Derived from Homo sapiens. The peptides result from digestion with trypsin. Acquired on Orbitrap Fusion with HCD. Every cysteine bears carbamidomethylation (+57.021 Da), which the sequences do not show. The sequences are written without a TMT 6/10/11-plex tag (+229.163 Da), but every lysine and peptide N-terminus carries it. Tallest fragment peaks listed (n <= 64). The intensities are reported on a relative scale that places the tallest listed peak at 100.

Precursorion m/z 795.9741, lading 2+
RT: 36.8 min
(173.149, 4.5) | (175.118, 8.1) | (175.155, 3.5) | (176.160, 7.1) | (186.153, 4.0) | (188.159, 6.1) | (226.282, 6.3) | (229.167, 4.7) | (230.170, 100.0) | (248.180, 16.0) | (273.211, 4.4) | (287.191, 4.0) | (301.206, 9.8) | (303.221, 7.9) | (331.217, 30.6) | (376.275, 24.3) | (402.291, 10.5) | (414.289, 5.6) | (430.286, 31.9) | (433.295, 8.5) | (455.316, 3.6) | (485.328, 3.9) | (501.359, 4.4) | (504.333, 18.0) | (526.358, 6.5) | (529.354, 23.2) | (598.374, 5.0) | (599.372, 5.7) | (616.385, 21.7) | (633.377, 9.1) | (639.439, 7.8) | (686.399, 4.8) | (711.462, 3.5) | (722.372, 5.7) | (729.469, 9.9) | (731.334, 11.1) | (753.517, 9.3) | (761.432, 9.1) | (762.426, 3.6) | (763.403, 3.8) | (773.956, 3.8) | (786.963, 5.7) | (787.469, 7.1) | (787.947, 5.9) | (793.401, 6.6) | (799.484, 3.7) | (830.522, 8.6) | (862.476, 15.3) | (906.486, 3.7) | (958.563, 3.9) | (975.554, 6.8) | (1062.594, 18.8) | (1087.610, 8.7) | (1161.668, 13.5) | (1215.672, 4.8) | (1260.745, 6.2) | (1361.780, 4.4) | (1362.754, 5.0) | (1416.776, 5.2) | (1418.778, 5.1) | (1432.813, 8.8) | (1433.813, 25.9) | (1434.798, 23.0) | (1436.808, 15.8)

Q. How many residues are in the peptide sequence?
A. 10 residues long.

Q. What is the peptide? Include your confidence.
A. TVVSLTQEQK
Confidence in the match: 99%
Close rivals: n/a

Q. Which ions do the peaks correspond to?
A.
230.170	tag ion
303.221	a1
331.217	b1
376.275	y1
402.291	a2
430.286	b2
501.359	a3
504.333	y2
529.354	b3
598.374	b4-H2O
616.385	b4
633.377	y3
711.462	b5-H2O
729.469	b5
761.432	y4
786.963	precursor-H2O²⁺
787.469	precursor-NH3²⁺
830.522	b6
862.476	y5
958.563	b7
975.554	y6
1062.594	y7
1087.610	b8
1161.668	y8
1215.672	b9
1260.745	y9

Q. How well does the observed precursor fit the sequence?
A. The mass error is -3.6 ppm, as the calculated m/z is 795.9770.